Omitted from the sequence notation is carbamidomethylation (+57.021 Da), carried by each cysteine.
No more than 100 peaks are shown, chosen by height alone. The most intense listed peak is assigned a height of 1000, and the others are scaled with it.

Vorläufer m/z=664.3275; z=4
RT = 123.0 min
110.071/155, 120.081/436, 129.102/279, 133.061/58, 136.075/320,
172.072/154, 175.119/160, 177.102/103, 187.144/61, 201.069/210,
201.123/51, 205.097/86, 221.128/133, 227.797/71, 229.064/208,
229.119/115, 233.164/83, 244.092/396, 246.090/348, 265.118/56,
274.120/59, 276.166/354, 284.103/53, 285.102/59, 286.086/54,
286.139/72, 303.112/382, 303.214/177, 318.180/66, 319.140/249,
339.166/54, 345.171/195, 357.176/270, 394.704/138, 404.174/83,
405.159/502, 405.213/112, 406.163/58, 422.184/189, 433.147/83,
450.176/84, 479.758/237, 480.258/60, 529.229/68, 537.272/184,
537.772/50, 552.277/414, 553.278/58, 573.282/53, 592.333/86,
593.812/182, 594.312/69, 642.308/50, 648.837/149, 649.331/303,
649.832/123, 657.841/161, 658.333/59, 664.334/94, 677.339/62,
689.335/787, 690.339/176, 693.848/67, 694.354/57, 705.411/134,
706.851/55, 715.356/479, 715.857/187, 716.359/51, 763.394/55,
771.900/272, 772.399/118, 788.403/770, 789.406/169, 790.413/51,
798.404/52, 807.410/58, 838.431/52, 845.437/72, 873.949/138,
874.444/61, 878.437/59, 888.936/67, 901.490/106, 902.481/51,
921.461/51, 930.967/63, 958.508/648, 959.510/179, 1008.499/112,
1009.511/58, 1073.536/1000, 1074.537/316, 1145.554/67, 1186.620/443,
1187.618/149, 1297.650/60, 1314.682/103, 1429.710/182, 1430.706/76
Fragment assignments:
- y19-NH3++, 1073.536
- Imm-Y, 136.075
- y2, 303.214
- y1, 175.119
- Imm-H, 110.071
- y9, 1008.499
- y13++, 693.848
- y16++, 888.936
- y10, 1145.554
- y6, 677.339
- y9 isotope, 1009.511
- y15++, 807.410
- y13++ isotope, 694.354
- a2, 265.118
- y10++, 573.282
- y15-H2O++, 798.404
- y8, 921.461
Likeliest peptide: YEQACILYNLGALHSMLGAMDKR
How sure: 0.98
Also possible: none
PTMs: only the fixed ones; Chemical formula: C115H184N32O34S3; Calculated monoisotopic mass: 2653.2815 Da; Error: -0.2 ppm; Cleavages seen: 9 of 22; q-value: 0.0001; Protein match: Tyrosine-protein phosphatase non-receptor type 23 (Ptpn23, Q6PB44); Residues: 112-134; Residues the ladder does not order: Y1-L7, N9-L10, G11-L13, M16-L17, G18-D21
Probably co-isolated: MNGFIDQIDGIVHFETR, 3+, precursor 664.66. Ions: b2 246.090, y2 276.166, b3 303.112, y4 552.277, y5 689.335, y6 788.403, y7 901.490, y8 958.508, y10 1186.620, y11 1314.682, y12 1429.710

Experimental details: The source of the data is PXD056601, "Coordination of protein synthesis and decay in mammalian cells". The biological source of the sample is Mus musculus. Enzymatic digestion was performed using trypsin. Note that the data were acquired on Orbitrap Exploris 480 with HCD fragmentation.